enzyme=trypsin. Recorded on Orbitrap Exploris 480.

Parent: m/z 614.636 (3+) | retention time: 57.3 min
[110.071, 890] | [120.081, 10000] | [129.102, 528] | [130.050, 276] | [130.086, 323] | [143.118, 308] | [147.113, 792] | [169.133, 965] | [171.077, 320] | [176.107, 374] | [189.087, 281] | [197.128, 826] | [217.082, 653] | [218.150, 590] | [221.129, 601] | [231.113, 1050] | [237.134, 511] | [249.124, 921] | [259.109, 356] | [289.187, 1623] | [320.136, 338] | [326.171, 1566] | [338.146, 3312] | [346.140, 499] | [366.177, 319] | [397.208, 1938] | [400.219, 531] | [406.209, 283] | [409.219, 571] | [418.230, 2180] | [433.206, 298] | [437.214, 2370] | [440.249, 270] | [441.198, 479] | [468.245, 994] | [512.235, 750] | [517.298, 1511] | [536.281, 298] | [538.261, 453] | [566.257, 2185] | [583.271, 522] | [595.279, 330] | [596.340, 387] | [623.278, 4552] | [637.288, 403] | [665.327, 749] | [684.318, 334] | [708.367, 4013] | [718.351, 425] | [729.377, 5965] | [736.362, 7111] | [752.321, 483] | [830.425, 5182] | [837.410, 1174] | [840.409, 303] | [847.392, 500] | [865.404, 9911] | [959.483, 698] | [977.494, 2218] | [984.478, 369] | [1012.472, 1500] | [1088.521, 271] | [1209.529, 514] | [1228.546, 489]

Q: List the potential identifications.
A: AEHVEGLEFTDPVEAAK
Probability: 0.99

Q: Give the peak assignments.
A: {"110.071": "immonium H", "120.081": "immonium F", "129.102": "y1-H2O", "130.086": "y1-NH3", "147.113": "y1", "169.133": "int. PV-CO", "189.087": "int. TD-CO", "197.128": "int. PV", "217.082": "int. TD", "218.150": "y2", "221.129": "int. FT-CO", "231.113": "int. FT-H2O", "237.134": "int. HV", "249.124": "int. FT", "289.187": "y3", "320.136": "b3-H2O", "326.171": "int. PVE", "338.146": "b3", "366.177": "int. EHV", "397.208": "int. PVEA", "400.219": "y4-H2O", "409.219": "a4", "418.230": "y4", "433.206": "b8 2+", "437.214": "b4", "441.198": "int. DPVE", "468.245": "int. PVEAA", "517.298": "y5", "538.261": "a5", "566.257": "b5", "595.279": "a6", "596.340": "y6-H2O", "623.278": "b6", "708.367": "a7", "718.351": "b7-H2O", "729.377": "y7", "736.362": "b7", "830.425": "y8", "837.410": "a8", "847.392": "b8-H2O", "865.404": "b8", "959.483": "y9-H2O", "977.494": "y9", "984.478": "a9", "1012.472": "b9", "1088.521": "y10-H2O", "1228.546": "b11"}